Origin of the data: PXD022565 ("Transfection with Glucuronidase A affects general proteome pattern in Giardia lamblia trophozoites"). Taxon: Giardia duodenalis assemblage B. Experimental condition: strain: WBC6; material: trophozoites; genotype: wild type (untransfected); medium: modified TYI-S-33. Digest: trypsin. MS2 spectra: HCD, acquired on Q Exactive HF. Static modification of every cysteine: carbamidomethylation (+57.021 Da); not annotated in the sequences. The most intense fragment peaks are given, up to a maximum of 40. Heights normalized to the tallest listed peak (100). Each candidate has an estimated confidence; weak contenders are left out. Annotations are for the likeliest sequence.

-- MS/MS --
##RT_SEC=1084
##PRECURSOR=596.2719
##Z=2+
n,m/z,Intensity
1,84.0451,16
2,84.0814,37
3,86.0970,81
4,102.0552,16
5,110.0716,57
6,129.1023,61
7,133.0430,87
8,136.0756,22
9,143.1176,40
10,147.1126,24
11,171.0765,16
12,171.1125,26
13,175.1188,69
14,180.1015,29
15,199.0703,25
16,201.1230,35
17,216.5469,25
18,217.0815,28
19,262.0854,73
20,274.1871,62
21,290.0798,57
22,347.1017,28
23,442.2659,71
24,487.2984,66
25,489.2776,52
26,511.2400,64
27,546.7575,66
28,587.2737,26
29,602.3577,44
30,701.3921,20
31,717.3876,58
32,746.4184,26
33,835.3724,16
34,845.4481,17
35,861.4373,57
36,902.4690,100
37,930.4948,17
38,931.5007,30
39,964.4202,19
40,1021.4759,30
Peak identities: 175.1188 = y1+, 274.1871 = y2+, 489.2776 = y4+, 602.3577 = y5+, 717.3876 = y6+, 845.4481 = y7+, 902.4690 = y8+, 290.0798 = b2+, 347.1017 = b3+, 133.0430 = a1+, 262.0854 = a2+, 587.2737 = p-H2O++, 84.0451 = E-H2O immonium, 86.0970 = L/I immonium, 102.0552 = E immonium
Interpretation: CEGQDITNVR (confident, 99%)
Modifications: only the fixed ones
Matched intensity: 46%
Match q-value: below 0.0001
Observed mass: 1190.529 Da
Order not fixed by the main ion series: C1-E2, T7-N8